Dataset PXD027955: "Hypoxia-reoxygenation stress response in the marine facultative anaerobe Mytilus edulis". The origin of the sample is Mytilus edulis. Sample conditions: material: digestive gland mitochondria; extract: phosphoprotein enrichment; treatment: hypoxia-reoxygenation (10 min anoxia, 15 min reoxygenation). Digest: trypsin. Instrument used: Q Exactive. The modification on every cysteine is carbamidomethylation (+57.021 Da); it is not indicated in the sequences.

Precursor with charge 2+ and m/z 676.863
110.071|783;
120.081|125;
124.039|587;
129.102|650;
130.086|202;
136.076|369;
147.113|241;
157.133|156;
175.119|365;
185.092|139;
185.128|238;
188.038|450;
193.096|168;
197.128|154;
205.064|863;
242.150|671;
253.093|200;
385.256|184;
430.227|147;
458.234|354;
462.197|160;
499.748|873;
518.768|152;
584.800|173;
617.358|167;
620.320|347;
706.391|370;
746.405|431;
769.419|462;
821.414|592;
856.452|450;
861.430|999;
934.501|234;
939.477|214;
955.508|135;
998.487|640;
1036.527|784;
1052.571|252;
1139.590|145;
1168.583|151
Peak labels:
y1 +R: 175.119
y5: 617.358
y6 +E: 746.405
y7 +D: 861.430
y8 +H: 998.487
y8++: 499.748
y10 +GL: 1168.583
y10++: 584.800
y11++ +A: 620.320
b2 +IA: 185.128
b3 +G: 242.150
a2: 157.133
internal HD: 253.093
H immonium: 110.071
Leading candidate: IAGLHDEVETIR
Confidence: 0.99
Mods: none | Formula: C58H97N17O20 | Explained intensity: 42% | Backbone bonds with an ion: 8 of 11 | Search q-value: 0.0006 | Protein: Beta-chimaerin (MEDL_15846, A0A8S3R277) | Protein positions: 328-339 | Precursor neutral mass: 1351.711 Da | Residues whose order the peaks leave open: V8-I11